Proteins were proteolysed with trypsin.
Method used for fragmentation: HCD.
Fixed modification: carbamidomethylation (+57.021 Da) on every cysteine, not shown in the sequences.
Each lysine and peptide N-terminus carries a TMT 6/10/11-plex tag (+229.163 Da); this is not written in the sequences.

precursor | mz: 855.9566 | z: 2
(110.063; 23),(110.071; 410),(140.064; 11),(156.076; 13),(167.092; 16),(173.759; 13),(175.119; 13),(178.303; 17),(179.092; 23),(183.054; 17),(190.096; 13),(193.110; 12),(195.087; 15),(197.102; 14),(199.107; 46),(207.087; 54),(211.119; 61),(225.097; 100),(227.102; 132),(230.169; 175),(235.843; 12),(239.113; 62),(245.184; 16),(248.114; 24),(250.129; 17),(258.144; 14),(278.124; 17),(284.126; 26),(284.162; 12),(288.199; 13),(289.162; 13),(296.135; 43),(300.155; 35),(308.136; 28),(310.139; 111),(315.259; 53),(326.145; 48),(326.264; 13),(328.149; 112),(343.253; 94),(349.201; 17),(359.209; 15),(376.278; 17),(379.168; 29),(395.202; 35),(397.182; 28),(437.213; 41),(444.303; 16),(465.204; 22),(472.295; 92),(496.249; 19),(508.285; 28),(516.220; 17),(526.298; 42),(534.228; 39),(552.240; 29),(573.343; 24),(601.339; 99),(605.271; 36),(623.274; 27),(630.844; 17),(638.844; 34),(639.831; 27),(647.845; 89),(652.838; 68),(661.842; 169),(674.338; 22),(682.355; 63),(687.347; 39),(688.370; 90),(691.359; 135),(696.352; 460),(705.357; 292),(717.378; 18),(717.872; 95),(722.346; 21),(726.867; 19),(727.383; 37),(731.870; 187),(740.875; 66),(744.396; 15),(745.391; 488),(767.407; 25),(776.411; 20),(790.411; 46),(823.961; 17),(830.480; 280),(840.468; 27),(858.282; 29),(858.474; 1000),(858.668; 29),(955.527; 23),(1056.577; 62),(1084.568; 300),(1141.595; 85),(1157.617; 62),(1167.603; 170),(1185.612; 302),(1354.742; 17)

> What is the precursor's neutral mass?
1709.899 Da; that is (m/z − 1.00728) times 2.

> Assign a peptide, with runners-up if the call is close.
  LEESGLPETHSAVL, 99%

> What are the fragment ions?
b6 858.474
b5 745.391
b11-H2O^2 696.352
immonium H 110.071
b9 1185.612
b8 1084.568
b11^2 705.357
a6 830.480
b12-H2O^2 731.870
cleaved tag 230.169
b9-H2O 1167.603
b10^2 661.842
internal-PE 227.102
internal-PET 328.149
internal-PET-H2O 310.139
internal-HS 225.097
b3 601.339
b1 343.253
b2 472.295
b4 688.370
b10-H2O^2 652.838
b12^2 740.875
a9 1157.617
internal-TH 239.113
a8 1056.577
internal-TH-CO 211.119
internal-HS-H2O 207.087
a1 315.259
internal-THS 326.145
b13^2 790.411
internal-PE-CO 199.107
internal-HSA 296.135
y5 526.298
b5-H2O 727.383
internal-HSAV 395.202
internal-PETHS 552.240
y5-H2O 508.285
internal-THSA 397.182
internal-THS-H2O 308.136
b6-H2O 840.468
internal-PETHSA 623.274
a3 573.343
b7 955.527
internal-PETH 465.204
internal-HSA-H2O 278.124
a2 444.303
internal-HS-CO 197.102
internal-SGL 258.144

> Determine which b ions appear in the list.
b1, b2, b3, b4, b5, b6, b7, b8, b9, b10, b11, b12 and b13.

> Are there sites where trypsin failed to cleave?
Count: 0.

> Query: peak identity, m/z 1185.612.
At m/z 1185.612 the ion is b9, which denotes the first 9 residues (LEESGLPET), charge 1+.